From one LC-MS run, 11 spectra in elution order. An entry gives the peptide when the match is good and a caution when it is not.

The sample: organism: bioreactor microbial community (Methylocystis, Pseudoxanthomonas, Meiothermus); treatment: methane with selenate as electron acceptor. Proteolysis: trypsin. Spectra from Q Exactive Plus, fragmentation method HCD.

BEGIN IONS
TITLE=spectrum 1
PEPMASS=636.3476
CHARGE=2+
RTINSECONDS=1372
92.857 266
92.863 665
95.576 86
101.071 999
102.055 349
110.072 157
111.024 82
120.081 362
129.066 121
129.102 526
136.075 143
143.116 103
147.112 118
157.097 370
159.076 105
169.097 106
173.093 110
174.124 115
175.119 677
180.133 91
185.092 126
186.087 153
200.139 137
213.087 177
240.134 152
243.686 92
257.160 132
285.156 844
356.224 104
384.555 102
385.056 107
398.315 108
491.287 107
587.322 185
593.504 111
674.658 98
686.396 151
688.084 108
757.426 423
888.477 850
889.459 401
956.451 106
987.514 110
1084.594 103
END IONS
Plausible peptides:
  VGQVMAVQANVR (0.98)
Bond coverage: 7 of 11
Neutral mass: 1270.681 Da
Stretches of unproven order: V1-G2, Q8-V11
Ion assignments:
  101.071 immonium Q
  888.477 y(8)
  285.156 b(3)
  175.119 y(1)
  129.102 a(2)
  757.426 y(7)
  157.097 b(2)
  587.322 y(5)
  686.396 y(6)
  257.160 a(3)

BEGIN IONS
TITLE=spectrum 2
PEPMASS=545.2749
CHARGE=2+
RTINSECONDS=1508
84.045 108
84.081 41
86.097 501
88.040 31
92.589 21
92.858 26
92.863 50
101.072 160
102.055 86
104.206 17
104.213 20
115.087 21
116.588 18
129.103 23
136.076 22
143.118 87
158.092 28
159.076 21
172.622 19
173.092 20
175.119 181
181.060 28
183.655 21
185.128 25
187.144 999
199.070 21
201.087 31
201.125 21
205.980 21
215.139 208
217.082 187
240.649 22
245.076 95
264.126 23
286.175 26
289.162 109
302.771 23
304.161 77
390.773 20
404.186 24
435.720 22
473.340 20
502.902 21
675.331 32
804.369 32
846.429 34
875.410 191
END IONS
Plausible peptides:
  TLAELEEER (0.70)
Neutral mass: 1088.535 Da
Ion assignments:
  187.144 a(2)
  86.097 immonium L/I
  215.139 b(2)
  875.410 y(7)
  175.119 y(1)
  84.045 immonium E-H2O
  102.055 immonium E
  304.161 y(2)
  675.331 y(5)
  804.369 y(6)
  201.087 AE internal
  158.092 y(1)-NH3
  286.175 b(3)
  185.128 LA internal
  173.092 AE-CO internal

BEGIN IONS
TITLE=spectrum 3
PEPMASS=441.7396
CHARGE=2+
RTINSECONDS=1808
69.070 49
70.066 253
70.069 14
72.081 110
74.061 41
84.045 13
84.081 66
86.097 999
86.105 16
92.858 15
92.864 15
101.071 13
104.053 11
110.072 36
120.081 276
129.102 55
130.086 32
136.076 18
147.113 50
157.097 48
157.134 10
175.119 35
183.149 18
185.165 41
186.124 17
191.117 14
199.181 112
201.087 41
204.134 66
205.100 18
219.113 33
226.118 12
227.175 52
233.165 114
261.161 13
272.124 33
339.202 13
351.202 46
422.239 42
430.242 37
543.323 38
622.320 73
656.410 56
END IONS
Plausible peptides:
  IFAEAFGK (0.80)
Neutral mass: 881.465 Da
Ion assignments:
  86.097 immonium L/I
  120.081 immonium F
  233.165 a(2)
  622.320 y(6)
  204.134 y(2)
  84.081 immonium K-NH3
  129.102 y(1)-H2O
  147.113 y(1)
  351.202 y(3)
  422.239 y(4)
  201.087 AE internal
  219.113 FA internal
  272.124 AEA internal
  130.086 y(1)-NH3
  186.124 y(2)-H2O
  191.117 FA-CO internal
  84.045 immonium E-H2O
  261.161 b(2)

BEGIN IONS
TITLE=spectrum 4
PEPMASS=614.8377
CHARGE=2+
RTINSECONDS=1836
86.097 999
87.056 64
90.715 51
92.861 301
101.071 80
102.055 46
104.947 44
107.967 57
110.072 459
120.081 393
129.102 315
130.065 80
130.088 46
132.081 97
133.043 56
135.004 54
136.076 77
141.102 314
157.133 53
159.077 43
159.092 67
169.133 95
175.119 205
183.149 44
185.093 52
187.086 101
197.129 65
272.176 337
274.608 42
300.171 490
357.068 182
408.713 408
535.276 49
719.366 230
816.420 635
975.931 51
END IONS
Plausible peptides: not identified
Neutral mass: 1227.661 Da

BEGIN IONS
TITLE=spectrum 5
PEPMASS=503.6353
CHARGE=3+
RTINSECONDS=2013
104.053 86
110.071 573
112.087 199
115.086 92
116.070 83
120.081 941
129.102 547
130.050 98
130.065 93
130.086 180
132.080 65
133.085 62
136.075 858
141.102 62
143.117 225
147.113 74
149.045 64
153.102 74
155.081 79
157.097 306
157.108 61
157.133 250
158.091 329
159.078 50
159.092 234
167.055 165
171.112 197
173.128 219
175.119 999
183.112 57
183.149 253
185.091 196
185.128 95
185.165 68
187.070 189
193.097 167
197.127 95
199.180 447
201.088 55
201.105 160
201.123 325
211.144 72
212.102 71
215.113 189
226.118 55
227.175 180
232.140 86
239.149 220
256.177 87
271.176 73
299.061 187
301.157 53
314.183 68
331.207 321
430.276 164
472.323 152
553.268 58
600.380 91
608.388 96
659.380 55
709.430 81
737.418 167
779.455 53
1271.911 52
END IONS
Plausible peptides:
  VRPLAAELGATVVGR (0.98)
Bond coverage: 7 of 14
Neutral mass: 1507.884 Da
Stretches of unproven order: V1-R2, P3-A6, E7-L8, G9-T11
Ion assignments:
  175.119 y(1)
  120.081 b(2)-NH3++
  158.091 y(1)-NH3
  331.207 y(3)
  239.149 b(2)-NH3
  112.087 immonium R-NH3
  215.113 y(2)-NH3
  430.276 y(4)
  608.388 b(6)
  256.177 b(2)
  232.140 y(2)
  314.183 y(3)-NH3
  157.108 y(1)-H2O
  659.380 y(7)

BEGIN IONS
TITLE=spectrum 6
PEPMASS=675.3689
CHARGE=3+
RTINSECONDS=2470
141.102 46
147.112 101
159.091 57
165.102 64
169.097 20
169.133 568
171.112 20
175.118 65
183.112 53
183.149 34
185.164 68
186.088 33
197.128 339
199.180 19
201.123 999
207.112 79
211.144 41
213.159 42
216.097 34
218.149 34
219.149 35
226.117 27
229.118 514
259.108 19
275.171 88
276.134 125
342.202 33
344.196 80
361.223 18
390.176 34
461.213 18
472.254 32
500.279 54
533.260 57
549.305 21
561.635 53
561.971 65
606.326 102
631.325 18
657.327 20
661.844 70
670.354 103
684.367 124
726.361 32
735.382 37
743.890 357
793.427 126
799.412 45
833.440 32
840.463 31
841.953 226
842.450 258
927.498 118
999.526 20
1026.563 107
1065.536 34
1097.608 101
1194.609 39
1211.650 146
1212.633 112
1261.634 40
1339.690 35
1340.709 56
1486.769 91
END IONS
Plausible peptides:
  DLLPVFQNAVGRPSGVAGAR (0.90)
Bond coverage: 10 of 19
Neutral mass: 2023.085 Da
Stretches of unproven order: D1-L2, G11-A19
Ion assignments:
  201.123 a(2)
  169.133 PV-CO internal
  229.118 b(2)
  743.890 y(15)++
  197.128 PV internal
  842.450 y(17)++ isotope
  841.953 y(17)++
  1211.650 y(13)
  793.427 y(16)++
  276.134 FQ internal
  927.498 b(8)
  1026.563 y(11)
  670.354 y(14)++
  606.326 y(13)++
  1097.608 b(10)
  1486.769 y(15)
  344.196 PVF internal
  661.844 y(14)-NH3++
  561.971 y(17)+++ isotope
  175.118 y(1)
  561.635 y(17)+++
  211.144 LP internal
  1194.609 y(13)-NH3
  735.382 y(15)-NH3++
  1339.690 y(14)
  390.176 FQN internal
  183.149 LP-CO internal
  186.088 NA internal
  342.202 b(3)
  472.254 PVFQ internal
  833.440 y(17)-NH3++
  549.305 y(12)++
  171.112 AV internal
  657.327 PVFQNA internal
  461.213 FQNA internal

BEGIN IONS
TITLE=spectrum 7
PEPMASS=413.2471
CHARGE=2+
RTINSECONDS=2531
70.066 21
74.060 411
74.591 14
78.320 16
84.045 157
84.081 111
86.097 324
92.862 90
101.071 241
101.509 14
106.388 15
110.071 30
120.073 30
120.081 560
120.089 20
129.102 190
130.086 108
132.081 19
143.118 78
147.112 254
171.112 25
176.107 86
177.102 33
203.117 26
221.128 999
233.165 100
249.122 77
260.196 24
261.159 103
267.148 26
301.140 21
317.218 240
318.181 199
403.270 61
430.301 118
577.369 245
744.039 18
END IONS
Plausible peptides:
  TFFGLLK (0.50)
Neutral mass: 824.480 Da
Ion assignments:
  221.128 a(2)
  120.081 immonium F
  74.060 a(1)
  86.097 immonium L/I
  147.112 y(1)
  577.369 y(5)
  318.181 FGL internal
  129.102 y(1)-H2O
  430.301 y(4)
  84.081 immonium K-NH3
  130.086 y(1)-NH3
  143.118 GL-CO internal
  249.122 b(2)
  171.112 GL internal
  260.196 y(2)

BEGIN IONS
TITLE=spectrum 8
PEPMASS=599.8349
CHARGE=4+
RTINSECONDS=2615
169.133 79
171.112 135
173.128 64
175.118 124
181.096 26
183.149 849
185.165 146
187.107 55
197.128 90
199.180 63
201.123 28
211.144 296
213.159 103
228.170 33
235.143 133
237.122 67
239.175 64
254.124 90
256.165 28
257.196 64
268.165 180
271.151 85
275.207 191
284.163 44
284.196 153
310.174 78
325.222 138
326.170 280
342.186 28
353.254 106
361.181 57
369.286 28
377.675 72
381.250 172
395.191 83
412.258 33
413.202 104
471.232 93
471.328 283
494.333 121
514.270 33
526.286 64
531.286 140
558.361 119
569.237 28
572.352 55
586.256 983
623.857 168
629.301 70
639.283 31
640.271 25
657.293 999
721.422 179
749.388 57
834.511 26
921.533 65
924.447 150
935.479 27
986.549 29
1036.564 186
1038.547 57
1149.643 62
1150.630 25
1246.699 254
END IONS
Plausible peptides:
  NRAEDAPIGLIPIDSLYSPVKK (0.99)
Bond coverage: 16 of 21
Neutral mass: 2395.310 Da
Stretches of unproven order: N1-R2, I8-G9, P19-V20
Ion assignments:
  657.293 b(6)
  586.256 b(5)
  183.149 PI-CO internal
  211.144 PI internal
  471.328 y(4)
  326.170 PID internal
  1246.699 y(11)
  275.207 y(2)
  1036.564 y(9)
  268.165 PIG internal
  721.422 y(6)
  381.250 PIGL internal
  623.857 y(11)++
  284.196 IGL internal
  924.447 b(9)
  325.222 PVK internal
  171.112 IG internal
  494.333 PIGLI internal
  558.361 y(5)
  413.202 PIDS internal
  471.232 b(4)
  254.124 b(2)-NH3
  197.128 PV internal
  271.151 b(2)
  169.133 PV-CO internal
  377.675 b(7)++
  629.301 a(6)
  921.533 y(8)
  257.196 y(2)-H2O
  526.286 PIDSL internal
  173.128 SL-CO internal
  1149.643 y(10)
  228.170 VK internal
  639.283 b(6)-H2O
  569.237 b(5)-NH3
  201.123 SL internal
  342.186 b(3)
  834.511 y(7)
  640.271 b(6)-NH3
  1150.630 b(11)

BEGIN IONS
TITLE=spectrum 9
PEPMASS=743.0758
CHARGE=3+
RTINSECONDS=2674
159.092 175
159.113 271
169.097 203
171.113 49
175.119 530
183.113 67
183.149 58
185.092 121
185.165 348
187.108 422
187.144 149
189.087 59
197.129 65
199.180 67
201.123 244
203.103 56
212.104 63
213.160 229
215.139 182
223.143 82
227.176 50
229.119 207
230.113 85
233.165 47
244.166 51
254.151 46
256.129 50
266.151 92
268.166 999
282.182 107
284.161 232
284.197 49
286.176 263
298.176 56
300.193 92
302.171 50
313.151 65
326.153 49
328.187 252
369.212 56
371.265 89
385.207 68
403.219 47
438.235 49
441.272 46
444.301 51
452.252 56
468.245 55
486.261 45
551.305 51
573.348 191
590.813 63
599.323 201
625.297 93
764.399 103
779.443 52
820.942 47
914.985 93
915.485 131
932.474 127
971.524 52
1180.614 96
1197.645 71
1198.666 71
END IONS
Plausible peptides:
  VSVISTITTQPPMIADELRR (0.90)
Bond coverage: 9 of 19
Neutral mass: 2226.206 Da
Stretches of unproven order: V1-S2, S5-T6, T8-Q10, P11-D16, L18-R19
Ion assignments:
  268.166 b(3)-H2O
  175.119 y(1)
  187.108 b(2)
  185.165 VI-CO internal
  159.113 a(2)
  286.176 b(3)
  201.123 IS internal
  284.161 IST-H2O internal
  213.160 VI internal
  169.097 b(2)-H2O
  599.323 y(10)++
  573.348 y(4)
  215.139 TI internal
  187.144 TI-CO internal
  915.485 y(16)++ isotope
  185.092 TT-H2O internal
  282.182 SVI-H2O internal
  764.399 y(13)++
  1180.614 y(10)-NH3
  914.985 y(16)++
  300.193 SVI internal
  230.113 TQ internal
  1197.645 y(10)
  183.113 IS-H2O internal
  197.129 TI-H2O internal
  212.104 TQ-H2O internal
  590.813 y(10)-NH3++
  189.087 ST internal
  203.103 TT internal
  971.524 y(17)++
  444.301 y(3)
  302.171 IST internal
  326.153 PPM internal
  403.219 STIT internal
  820.942 y(14)++

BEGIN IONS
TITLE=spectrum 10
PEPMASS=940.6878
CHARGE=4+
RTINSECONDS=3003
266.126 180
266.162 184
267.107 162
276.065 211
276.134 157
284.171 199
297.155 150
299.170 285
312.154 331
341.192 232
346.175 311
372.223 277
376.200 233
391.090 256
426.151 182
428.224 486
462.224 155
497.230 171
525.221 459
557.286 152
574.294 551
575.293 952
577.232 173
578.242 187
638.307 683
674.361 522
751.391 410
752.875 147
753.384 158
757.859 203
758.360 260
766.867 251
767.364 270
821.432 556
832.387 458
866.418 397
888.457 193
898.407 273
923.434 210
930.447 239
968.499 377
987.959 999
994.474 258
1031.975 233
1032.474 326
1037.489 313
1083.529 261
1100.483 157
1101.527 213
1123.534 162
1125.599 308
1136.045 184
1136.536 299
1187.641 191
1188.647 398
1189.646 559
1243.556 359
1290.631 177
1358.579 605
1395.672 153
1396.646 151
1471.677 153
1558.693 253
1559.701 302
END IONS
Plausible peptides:
  HGAC(cam)VLIDGAQSVSHMPVDVQSIDC(cam)DFFVFSGHK (0.99)
Bond coverage: 26 of 33
Neutral mass: 3758.722 Da
Stretches of unproven order: H1-A3, Q11-S14, P17-V18, H33-K34
Ion assignments:
  987.959 b(19)++
  575.293 y(5)
  638.307 b(6)
  1358.579 y(11)
  821.432 y(7)
  674.361 y(6)
  428.224 y(4)
  525.221 b(5)
  832.387 b(16)++
  751.391 b(7)
  866.418 b(8)
  968.499 y(8)
  1243.556 y(10)
  312.154 PVD internal
  1037.489 b(20)++
  1559.701 y(13) isotope
  1136.536 b(22)-NH3++
  767.364 b(15)++ isotope
  1083.529 y(9)
  758.360 b(15)-NH3++
  994.474 b(10)
  391.090 DC(cam)D internal
  1558.693 y(13)
  766.867 b(15)++
  930.447 b(18)++
  376.200 b(7)++
  341.192 y(3)
  1101.527 b(21)++
  276.065 DC(cam) internal
  923.434 b(9)
  757.859 b(15)-H2O++
  284.171 y(2)
  1136.045 b(22)-H2O++
  266.162 y(2)-H2O
  426.151 b(4)
  266.126 b(3)
  1290.631 b(13)-H2O
  497.230 a(5)
  462.224 b(9)++
  1471.677 y(12)
  1395.672 b(14)
  557.286 y(5)-H2O

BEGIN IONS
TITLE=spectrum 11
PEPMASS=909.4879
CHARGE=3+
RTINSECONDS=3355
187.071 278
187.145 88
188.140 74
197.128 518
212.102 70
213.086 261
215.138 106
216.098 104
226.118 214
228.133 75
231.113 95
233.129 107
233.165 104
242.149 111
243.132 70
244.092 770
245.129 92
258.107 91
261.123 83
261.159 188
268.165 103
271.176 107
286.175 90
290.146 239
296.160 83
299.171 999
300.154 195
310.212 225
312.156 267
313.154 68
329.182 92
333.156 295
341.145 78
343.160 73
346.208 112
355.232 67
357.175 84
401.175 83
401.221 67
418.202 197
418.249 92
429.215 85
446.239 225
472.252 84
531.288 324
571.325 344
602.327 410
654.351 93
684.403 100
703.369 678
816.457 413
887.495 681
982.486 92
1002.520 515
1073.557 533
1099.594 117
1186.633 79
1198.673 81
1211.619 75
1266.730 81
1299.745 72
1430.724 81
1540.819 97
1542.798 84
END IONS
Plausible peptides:
  LGQFLATRPDVVGGEIADALTALQDR (0.99)
Bond coverage: 14 of 25
Neutral mass: 2725.442 Da
Stretches of unproven order: L1-Q3, L5-R8, P9-D10, V12-E15, D18-A19, D25-R26
Ion assignments:
  299.171 b(3)
  244.092 QD internal
  887.495 b(8)
  703.369 y(6)
  1073.557 y(10)
  197.128 LT-H2O internal
  1002.520 y(9)
  816.457 y(7)
  602.327 y(5)
  531.288 y(4)
  333.156 GQF internal
  187.071 GE internal
  312.156 PDV internal
  213.086 PD internal
  290.146 y(2)
  446.239 b(4)
  418.202 y(3)
  300.154 GEI internal
  261.159 FL internal
  1099.594 b(10)
  242.149 LQ internal
  271.176 a(3)
  215.138 LT internal
  216.098 QD-CO internal
  233.165 FL-CO internal
  268.165 LAT-H2O internal
  1540.819 b(15)
  258.107 ADA internal
  286.175 LAT internal
  187.145 LT-CO internal
  429.215 b(4)-NH3
  357.175 LQD internal
  401.175 y(3)-NH3
  1198.673 b(11)
  1186.633 y(11)
  343.160 VGGE internal
  243.132 EI internal